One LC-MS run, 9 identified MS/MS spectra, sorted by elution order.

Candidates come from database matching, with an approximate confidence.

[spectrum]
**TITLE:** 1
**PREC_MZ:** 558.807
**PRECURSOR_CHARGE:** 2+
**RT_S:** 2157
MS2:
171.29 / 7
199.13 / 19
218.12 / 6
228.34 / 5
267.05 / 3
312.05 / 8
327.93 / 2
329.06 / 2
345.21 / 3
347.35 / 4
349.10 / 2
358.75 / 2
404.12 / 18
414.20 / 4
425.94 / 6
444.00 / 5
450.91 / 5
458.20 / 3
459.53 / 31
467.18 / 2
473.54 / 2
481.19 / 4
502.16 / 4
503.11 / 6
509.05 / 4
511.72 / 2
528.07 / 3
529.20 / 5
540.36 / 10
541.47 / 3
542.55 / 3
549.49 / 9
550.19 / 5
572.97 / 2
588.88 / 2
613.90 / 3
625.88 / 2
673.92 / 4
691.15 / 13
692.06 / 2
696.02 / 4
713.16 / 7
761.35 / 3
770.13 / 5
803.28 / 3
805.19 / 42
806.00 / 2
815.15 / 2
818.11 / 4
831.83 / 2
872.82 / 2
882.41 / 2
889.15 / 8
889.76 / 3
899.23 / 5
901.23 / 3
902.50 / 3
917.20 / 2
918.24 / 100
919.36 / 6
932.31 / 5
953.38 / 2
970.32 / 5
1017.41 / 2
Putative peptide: VVINMGVGEAK 0.99
Chemical formula: C48H85N13O15S
Calculated mass: 1115.6009 Da
Matched intensity: 66%
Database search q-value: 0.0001
Order not fixed by the main ion series: M5-G6
Annotation: 918.24 y9, 805.19 y8, 459.53 y9 2+, 199.13 b2, 404.12 y4, 691.15 y7, 549.49 precursor-H2O 2+, 312.05 b3, 713.16 b7, 425.94 b4, 218.12 y2, 503.11 y5, 919.36 y9 isotope, 899.23 b9, 770.13 b8, 970.32 b10, 901.23 y9-NH3, 692.06 y7 isotope, 953.38 b10-NH3, 329.06 y3-H2O, 806.00 y8 isotope

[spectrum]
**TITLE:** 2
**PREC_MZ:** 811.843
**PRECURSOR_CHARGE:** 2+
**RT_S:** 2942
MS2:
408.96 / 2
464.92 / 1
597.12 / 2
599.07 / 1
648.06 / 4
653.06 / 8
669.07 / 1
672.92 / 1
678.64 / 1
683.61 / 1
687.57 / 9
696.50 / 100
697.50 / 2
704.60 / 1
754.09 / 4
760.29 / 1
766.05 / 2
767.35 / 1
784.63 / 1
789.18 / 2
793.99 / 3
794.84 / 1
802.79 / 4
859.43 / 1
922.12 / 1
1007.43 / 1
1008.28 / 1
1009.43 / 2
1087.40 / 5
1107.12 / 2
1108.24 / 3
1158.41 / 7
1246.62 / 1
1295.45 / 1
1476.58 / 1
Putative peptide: DDPHAC[Nethylmaleimide]YSTVFDK 0.99
Chemical formula: C71H99N17O25S
Calculated mass: 1621.6719 Da
Matched intensity: 74%
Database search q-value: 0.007
Order not fixed by the main ion series: D2-P3, C6-Y7, S8-K13
Annotation: 696.50 y6, 687.57 y11-H2O 2+, 1158.41 y9, 1087.40 y8, 754.09 y12 2+, 648.06 y10 2+, 802.79 precursor-H2O 2+, 697.50 y6 isotope

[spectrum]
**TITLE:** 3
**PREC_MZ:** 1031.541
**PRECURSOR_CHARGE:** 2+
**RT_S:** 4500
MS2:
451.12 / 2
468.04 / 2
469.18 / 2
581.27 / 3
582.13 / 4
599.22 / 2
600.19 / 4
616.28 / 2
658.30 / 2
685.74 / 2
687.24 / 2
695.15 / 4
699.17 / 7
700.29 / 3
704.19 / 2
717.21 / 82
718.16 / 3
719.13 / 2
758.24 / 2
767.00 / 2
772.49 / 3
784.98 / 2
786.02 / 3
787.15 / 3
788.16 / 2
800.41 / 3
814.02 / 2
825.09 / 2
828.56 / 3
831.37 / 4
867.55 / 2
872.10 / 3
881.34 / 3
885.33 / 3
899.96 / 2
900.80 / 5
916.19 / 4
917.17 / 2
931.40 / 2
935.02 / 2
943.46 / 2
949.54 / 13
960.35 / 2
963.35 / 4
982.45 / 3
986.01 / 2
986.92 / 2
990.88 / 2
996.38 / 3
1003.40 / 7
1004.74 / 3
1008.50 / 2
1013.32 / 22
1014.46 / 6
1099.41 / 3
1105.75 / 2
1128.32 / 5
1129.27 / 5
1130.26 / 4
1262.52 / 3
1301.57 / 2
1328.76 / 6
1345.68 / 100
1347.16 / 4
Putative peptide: RLTQMGIYPAVDPLASSSR 0.90
Chemical formula: C89H148N26O28S
Calculated mass: 2061.0677 Da
Matched intensity: 52%
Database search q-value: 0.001
Order not fixed by the main ion series: R1-G6, P9-A10, V11-D12, P13-R19
Annotation: 1345.68 b12, 717.21 y7, 699.17 y7-H2O, 963.35 b8, 1262.52 y12, 1099.41 y11, 718.16 y7 isotope, 800.41 b7, 931.40 y9, 687.24 b6

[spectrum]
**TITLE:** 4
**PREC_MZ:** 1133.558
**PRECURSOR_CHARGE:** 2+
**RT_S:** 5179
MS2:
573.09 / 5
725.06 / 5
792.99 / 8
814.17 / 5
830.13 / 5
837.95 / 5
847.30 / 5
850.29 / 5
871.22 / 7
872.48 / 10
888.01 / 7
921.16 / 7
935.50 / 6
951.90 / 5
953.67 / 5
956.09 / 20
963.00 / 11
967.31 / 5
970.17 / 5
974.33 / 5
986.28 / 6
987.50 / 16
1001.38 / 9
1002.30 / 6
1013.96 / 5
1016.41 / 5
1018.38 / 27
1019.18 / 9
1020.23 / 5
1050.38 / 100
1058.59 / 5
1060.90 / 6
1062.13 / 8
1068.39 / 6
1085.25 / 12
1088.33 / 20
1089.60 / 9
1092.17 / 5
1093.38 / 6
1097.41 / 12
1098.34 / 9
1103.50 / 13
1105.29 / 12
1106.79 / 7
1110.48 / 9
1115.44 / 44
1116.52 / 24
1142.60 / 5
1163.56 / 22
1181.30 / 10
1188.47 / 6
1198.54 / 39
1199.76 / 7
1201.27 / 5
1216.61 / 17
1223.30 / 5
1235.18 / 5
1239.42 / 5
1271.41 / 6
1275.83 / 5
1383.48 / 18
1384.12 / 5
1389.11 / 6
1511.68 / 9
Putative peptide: GTGLGQQLQGYIPSNYVAEDR 0.90
Chemical formula: C98H152N28O34
Calculated mass: 2265.1026 Da
Matched intensity: 33%
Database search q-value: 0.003
Order not fixed by the main ion series: T2-L8, G10-Y11, P13-R21
Annotation: 1050.38 y9, 1198.54 b12-H2O, 1163.56 y10, 1383.48 y12, 1216.61 b12, 1103.50 b11, 1105.29 y20 2+, 1511.68 y13

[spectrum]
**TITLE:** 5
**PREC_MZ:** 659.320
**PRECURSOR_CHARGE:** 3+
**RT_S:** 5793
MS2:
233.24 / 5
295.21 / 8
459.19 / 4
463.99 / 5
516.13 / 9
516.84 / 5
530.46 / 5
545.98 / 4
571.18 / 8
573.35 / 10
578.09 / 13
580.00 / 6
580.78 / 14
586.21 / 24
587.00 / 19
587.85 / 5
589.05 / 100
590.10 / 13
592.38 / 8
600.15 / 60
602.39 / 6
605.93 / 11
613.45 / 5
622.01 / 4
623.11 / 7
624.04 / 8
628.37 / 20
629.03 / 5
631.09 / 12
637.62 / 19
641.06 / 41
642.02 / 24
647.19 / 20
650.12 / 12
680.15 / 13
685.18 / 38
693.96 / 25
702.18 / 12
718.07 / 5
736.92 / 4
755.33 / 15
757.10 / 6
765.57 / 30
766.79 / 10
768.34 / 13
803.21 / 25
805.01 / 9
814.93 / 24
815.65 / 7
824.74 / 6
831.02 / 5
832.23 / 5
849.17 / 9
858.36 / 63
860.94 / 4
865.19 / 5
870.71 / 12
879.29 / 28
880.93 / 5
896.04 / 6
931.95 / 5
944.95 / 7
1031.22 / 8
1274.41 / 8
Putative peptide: LFTFHADIC[Nethylmaleimide]TLPDTEK 0.90
Chemical formula: C90H134N20O28S
Calculated mass: 1974.9397 Da
Matched intensity: 32%
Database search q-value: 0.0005
Order not fixed by the main ion series: T3-I8, P12-K16
Annotation: 589.05 y5, 858.36 y14 2+, 803.21 y7, 628.37 b5-H2O, 637.62 b10 2+, 590.10 y5 isotope, 702.18 y6, 516.13 y8 2+, 295.21 y5 2+, 1274.41 b10, 571.18 y5-H2O, 931.95 y15 2+, 233.24 a2

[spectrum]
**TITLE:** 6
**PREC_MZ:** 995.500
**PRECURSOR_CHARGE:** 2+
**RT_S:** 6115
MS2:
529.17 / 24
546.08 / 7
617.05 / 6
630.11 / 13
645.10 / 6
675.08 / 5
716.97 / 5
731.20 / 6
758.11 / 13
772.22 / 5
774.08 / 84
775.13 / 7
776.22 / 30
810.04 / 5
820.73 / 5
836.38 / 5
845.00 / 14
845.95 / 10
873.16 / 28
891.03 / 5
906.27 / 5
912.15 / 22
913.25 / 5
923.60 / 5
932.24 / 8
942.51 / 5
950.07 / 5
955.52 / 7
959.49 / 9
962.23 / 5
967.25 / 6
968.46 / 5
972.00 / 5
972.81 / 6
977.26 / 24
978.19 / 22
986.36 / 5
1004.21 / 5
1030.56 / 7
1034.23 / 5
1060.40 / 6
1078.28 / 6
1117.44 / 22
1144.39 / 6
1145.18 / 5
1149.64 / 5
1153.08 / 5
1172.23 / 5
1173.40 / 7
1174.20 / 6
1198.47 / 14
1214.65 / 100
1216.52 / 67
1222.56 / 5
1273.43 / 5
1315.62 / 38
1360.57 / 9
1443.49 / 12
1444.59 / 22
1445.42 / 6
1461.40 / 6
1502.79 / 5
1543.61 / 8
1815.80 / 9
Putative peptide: GFLEVETPMLVGSTPEGAR 0.99
Chemical formula: C87H140N22O29S
Calculated mass: 1988.9877 Da
Matched intensity: 64%
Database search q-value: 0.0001
Order not fixed by the main ion series: G1-E4, P8-V11, P15-A18
Annotation: 1214.65 y12, 774.08 y8, 1216.52 b11, 1315.62 y13, 776.22 b7, 873.16 b8 or y9, 529.17 y5, 1117.44 y11 or b10, 1444.59 y14, 1198.47 b11-H2O, 758.11 b7-H2O, 630.11 y6, 1443.49 b14-H2O, 1360.57 b13, 1815.80 b18, 1543.61 y15, 775.13 y8 isotope, 546.08 b5, 1445.42 y14 isotope, 1273.43 b12, 772.22 y15 2+, 675.08 b6

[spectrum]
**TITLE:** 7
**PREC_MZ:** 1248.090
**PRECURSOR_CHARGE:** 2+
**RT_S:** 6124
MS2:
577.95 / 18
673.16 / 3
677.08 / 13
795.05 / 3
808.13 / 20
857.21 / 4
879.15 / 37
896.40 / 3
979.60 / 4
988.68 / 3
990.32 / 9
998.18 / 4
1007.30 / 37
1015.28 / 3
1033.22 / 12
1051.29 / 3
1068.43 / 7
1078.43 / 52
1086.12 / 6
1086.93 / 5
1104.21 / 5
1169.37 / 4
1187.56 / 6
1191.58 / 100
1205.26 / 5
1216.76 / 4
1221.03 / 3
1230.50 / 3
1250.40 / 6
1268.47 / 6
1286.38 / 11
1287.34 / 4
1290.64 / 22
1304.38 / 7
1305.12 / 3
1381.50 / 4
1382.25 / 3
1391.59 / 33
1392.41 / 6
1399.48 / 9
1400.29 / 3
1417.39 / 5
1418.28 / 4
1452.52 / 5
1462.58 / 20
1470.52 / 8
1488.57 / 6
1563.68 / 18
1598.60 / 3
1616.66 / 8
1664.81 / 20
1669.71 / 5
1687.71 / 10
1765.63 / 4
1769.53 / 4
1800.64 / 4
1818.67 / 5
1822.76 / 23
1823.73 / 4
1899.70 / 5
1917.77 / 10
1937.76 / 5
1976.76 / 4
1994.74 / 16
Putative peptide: TNDVAGDGTTTATVLAQAMVNEGMK 0.99
Chemical formula: C101H171N29O40S2
Calculated mass: 2494.1680 Da
Matched intensity: 87%
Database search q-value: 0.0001
Order not fixed by the main ion series: T1-A5, N21-K25
Annotation: 1191.58 y11, 1078.43 y10, 1007.30 y9, 879.15 y8, 1391.59 y13, 1822.76 y18, 1290.64 y12, 1664.81 y16, 1462.58 y14, 808.13 y7, 1563.68 y15, 577.95 y5, 1994.74 y20, 677.08 y6, 1033.22 b11, 1286.38 b14-H2O, 1917.77 b20, 1687.71 b18, 1399.48 b15-H2O, 990.32 y9-NH3, 1616.66 b17, 1470.52 b16-H2O, 1304.38 b14, 1488.57 b16, 1187.56 b13-H2O, 1392.41 y13 isotope, 1818.67 b19, 1669.71 b18-H2O, 1937.76 y19, 1417.39 b15, 1104.21 b12, 1899.70 b20-H2O, 1205.26 b13, 1418.28 b15 isotope, 1823.73 y18 isotope, 1800.64 b19-H2O, 1765.63 y17, 1976.76 y20-H2O, 1015.28 b11-H2O, 673.16 b7, 1400.29 b15-H2O isotope, 1598.60 b17-H2O

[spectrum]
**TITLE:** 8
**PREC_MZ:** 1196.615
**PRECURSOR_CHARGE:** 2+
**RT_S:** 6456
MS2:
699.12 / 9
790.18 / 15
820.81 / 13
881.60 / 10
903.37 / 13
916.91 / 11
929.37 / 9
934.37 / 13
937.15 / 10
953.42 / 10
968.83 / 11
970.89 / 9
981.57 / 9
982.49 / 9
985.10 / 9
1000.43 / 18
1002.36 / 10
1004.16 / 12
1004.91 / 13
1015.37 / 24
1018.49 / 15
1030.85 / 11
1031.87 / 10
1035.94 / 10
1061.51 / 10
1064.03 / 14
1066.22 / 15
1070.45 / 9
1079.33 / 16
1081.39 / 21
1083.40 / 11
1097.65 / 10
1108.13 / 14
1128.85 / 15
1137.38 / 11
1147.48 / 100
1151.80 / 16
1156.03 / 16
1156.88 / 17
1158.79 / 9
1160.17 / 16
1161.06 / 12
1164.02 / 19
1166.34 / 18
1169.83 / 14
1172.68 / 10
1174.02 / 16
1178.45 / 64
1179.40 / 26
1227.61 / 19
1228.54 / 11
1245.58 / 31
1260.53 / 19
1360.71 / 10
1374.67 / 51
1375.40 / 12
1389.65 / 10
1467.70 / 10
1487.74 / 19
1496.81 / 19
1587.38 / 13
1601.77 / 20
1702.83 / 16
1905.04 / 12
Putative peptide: ELSSATTTNINLPFITATSEGPK 0.90
Chemical formula: C104H170N26O38
Calculated mass: 2391.2169 Da
Matched intensity: 33%
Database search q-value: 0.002
Order not fixed by the main ion series: E1-A5, P13-F14, T16-K23
Annotation: 1147.48 y11, 1374.67 y13, 1245.58 b12, 1601.77 y15, 1260.53 y12, 1227.61 b12-H2O, 1487.74 y14, 1000.43 b10-H2O, 1702.83 y16, 790.18 y8, 1018.49 b10, 903.37 y9, 1905.04 y18

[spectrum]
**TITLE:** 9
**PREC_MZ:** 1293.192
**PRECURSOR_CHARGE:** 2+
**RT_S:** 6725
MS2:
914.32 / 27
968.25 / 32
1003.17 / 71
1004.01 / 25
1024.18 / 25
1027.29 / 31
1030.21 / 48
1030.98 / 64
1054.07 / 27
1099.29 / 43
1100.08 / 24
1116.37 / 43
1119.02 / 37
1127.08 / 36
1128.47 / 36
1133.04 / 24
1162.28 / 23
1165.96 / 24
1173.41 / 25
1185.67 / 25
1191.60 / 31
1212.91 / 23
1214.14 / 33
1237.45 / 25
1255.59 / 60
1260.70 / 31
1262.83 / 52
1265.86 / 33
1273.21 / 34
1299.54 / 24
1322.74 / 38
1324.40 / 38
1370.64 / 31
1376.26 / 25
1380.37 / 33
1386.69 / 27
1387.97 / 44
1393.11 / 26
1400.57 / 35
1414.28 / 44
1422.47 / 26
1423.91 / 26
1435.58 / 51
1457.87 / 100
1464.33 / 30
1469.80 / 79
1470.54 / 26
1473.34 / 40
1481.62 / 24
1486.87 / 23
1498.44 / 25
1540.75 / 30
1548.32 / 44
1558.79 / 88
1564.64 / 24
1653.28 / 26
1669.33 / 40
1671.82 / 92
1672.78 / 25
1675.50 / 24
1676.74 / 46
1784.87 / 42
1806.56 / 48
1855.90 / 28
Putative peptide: EMLQDIAILTGGQVISEELGLDLK 0.90
Chemical formula: C113H193N27O39S
Calculated mass: 2584.3670 Da
Matched intensity: 31%
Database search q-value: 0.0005
Order not fixed by the main ion series: E1-I6, G12-Q13, I15-K24
Annotation: 1457.87 y14, 1671.82 y16, 1558.79 y15, 1469.80 b14, 1116.37 y10, 1784.87 y17, 1128.47 b10, 1400.57 y13, 1370.64 b13, 1027.29 b9, 1540.75 y15-H2O, 1855.90 y18, 914.32 b8, 1672.78 y16 isotope, 1185.67 b11, 1564.64 b15-H2O

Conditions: The digesting enzyme was trypsin. Peptides were fragmented with CID and the spectra were recorded on Orbitrap Fusion Lumos. MS2 resolution: low (0.5 m/z tolerance).